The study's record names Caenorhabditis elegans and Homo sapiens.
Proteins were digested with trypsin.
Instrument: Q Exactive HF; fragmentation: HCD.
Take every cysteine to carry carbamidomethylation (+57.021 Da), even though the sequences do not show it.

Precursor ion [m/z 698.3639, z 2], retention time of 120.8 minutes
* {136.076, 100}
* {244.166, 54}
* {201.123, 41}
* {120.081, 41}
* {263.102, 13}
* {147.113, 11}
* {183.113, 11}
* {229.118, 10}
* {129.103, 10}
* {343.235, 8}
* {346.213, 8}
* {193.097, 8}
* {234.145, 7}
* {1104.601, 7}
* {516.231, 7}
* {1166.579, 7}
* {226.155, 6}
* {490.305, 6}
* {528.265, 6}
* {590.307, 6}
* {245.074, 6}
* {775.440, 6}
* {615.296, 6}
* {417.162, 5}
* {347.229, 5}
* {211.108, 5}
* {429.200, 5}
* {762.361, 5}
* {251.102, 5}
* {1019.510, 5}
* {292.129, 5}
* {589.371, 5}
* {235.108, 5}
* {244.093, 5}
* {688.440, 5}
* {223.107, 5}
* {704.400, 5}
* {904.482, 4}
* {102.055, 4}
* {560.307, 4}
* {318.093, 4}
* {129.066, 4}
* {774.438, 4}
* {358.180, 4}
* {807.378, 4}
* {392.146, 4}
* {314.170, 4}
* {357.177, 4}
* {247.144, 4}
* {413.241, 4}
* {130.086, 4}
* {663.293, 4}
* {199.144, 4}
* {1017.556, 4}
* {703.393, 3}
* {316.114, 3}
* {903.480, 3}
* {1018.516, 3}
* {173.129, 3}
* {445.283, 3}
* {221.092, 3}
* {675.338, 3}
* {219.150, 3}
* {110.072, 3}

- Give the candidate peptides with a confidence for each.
  AGYSDDVVVFVPK
Certainty: 99%

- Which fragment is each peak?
  120.081 is imm F, 129.066 is b2, 129.103 is y1-H2O, 130.086 is y1-NH3, 136.076 is imm Y, 147.113 is y1, 193.097 is int GY-CO, 199.144 is int VV, 219.150 is int VF-CO, 221.092 is int GY, 223.107 is int YS-CO, 226.155 is y2-H2O, 244.166 is y2, 247.144 is int VF, 251.102 is int YS, 292.129 is b3, 314.170 is int DVV, 318.093 is int SDD, 343.235 is y3, 346.213 is int VVF, 413.241 is int DVVV, 417.162 is int SDDV, 429.200 is int DDVV, 445.283 is int VVVF, 490.305 is y4, 589.371 is y5, 688.440 is y6, 1017.556 is y9, 1104.601 is y10

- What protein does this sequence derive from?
  Protein disulfide-isomerase (pdi-3, G5ED07, Caenorhabditis elegans), residues 190 to 202.

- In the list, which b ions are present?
  b2 and b3.

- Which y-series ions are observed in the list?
  y1, y2, y3, y4, y5, y6, y9 and y10.

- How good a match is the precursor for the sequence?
  Error +3.6 ppm vs. calculated m/z 698.3614.